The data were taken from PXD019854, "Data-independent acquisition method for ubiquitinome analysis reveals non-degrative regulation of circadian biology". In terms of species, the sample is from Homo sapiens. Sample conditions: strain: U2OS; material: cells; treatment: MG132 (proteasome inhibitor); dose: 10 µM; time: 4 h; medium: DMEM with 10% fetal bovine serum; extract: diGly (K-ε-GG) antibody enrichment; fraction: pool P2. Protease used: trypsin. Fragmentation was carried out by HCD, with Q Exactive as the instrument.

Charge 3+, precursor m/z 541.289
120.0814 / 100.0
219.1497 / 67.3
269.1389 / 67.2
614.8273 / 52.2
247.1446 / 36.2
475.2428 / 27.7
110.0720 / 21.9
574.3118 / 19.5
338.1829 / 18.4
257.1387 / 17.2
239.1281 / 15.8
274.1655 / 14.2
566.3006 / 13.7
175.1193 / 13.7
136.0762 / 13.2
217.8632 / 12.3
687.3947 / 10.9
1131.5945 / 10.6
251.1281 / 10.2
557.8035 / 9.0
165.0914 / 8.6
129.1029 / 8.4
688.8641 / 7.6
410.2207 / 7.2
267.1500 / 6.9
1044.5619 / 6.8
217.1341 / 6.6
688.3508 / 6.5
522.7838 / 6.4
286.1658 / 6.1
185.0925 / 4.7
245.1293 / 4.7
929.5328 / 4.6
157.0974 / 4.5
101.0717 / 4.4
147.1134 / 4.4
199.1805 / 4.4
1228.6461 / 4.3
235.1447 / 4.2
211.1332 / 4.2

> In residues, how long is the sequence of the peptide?
12 amino acid residues.

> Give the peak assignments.
175.1193: y1, 338.1829: y2, 475.2428: y3, 574.3118: y4, 687.3947: y5, 929.5328: y6, 1044.5619: y7, 522.7838: y7++, 1131.5945: y8, 566.3006: y8++, 1228.6461: y9, 614.8273: y9++, 410.2207: y9+++, 247.1446: b2, 219.1497: a2, 157.0974: PS-CO internal, 185.0925: PS internal, 217.1341: FP-CO internal, 245.1293: FP internal, 110.0720: imm H, 120.0814: imm F, 136.0762: imm Y

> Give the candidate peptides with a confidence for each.
VFFPSDK(gg)IVHYR, secure, 99%